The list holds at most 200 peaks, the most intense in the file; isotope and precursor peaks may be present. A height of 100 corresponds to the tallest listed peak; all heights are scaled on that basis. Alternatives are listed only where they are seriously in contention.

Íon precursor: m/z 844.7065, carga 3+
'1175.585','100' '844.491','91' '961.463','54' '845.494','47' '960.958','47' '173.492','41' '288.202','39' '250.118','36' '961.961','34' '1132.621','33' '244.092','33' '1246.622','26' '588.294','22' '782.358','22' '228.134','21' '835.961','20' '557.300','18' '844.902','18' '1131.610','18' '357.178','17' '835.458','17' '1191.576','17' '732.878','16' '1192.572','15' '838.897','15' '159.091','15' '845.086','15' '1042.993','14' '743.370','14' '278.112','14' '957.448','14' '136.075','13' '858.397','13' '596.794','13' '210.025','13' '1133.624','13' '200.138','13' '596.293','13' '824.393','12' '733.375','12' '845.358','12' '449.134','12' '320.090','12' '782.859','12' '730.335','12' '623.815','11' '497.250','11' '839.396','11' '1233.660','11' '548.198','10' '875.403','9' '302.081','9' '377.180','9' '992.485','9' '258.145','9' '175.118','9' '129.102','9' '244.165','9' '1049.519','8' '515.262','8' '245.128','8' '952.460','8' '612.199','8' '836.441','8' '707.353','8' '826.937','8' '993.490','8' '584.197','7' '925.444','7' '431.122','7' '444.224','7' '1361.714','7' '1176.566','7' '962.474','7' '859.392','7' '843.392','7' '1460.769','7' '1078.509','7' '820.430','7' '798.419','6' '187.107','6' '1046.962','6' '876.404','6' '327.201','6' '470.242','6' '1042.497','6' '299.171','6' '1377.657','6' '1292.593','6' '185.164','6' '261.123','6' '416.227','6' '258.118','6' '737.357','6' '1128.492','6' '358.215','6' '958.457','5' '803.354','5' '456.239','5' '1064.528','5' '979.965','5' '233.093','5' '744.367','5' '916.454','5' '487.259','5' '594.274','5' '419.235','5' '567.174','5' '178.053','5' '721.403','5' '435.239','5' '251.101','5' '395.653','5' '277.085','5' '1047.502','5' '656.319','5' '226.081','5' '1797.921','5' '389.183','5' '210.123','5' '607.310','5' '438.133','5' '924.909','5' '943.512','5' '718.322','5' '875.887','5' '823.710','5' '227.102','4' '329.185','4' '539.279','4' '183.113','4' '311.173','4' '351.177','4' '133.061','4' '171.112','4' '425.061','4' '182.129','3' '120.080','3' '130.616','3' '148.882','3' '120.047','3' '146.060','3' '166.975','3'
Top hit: DGM[+15.9949]EYPFIGEGEPHVDGEPGDLR - confident
PTMs: oxidation on M3
Calculated mass: 2531.0911 Da
Precursor mass error: +2.6 ppm
Explained intensity: 31%
Bond coverage: 12 of 22
Protein's organism: Mus musculus
Fragment matches:
y18^2 M+1: 961.463
y18^2: 960.958
y2: 288.202
y18^2 M+2: 961.961
int GEG: 244.092
y15^2: 782.358
y5: 557.300
int IGEG: 357.178
y11: 1191.576
y11 M+1: 1192.572
y16^2: 838.897
y19^2 M+1: 1042.993
y7: 743.370
imm Y: 136.075
y8: 858.397
y11^2 M+1: 596.794
y11^2: 596.293
b4: 449.134
b3: 320.090
y15^2 M+1: 782.859
y16^2 M+1: 839.396
b5-CH4SO: 548.198
b3-H2O: 302.081
y1: 175.118
y18-NH3^2: 952.460
b5: 612.199
b4-H2O: 431.122
y19^2: 1042.497
y13: 1377.657
int PFI: 358.215
y7 M+1: 744.367
int GEG-H2O: 226.081
imm F: 120.080

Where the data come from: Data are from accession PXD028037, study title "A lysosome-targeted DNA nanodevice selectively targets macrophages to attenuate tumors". The sample comes from Mus musculus. The protease here was trypsin. MS instrument: Orbitrap Fusion Lumos | fragmentation: HCD.